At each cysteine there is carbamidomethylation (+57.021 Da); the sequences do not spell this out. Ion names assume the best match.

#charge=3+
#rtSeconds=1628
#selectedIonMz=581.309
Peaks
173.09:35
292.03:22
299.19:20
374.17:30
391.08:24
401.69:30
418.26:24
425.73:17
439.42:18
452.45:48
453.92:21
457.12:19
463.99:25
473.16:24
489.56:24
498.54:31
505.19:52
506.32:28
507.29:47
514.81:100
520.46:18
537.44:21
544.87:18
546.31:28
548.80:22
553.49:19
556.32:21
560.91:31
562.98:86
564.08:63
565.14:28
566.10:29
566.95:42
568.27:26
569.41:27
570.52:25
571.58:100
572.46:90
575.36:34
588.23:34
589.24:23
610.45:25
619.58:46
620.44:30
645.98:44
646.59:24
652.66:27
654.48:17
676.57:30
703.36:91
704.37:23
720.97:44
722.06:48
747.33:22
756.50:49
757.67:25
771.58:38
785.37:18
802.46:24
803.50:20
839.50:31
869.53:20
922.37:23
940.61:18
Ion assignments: [(173.09, "a2"), (374.17, "y3"), (401.69, "y7^2+"), (452.45, "y8^2+"), (473.16, "y4"), (514.81, "y14^3+"), (520.46, "b10^2+"), (537.44, "y10^2+"), (568.27, "b5"), (575.36, "parent-18^3+"), (588.23, "y5"), (652.66, "y12^2+"), (703.36, "y6"), (704.37, "y6 M+1"), (720.97, "y13^2+"), (771.58, "y14^2+"), (785.37, "y7-17"), (802.46, "y7"), (839.50, "b8"), (940.61, "b9")]
Top candidate: SLTHETGITVDDVAKR
Estimated confidence: near certain
Modified residues: none
Formula: C73H124N22O27
Monoisotopic mass: 1740.9006 Da
Explained intensity: 33%
Cleavages seen: 11 of 15
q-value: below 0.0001
Residues whose order the peaks leave open: S1-L2, G7-I8, A14-R16

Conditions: Sample organism: Cutibacterium granulosum DSM 20700. The peptides result from digestion with trypsin. Instrument: Orbitrap Fusion Lumos (fragmentation by CID). Fragment tolerance: 0.5 m/z.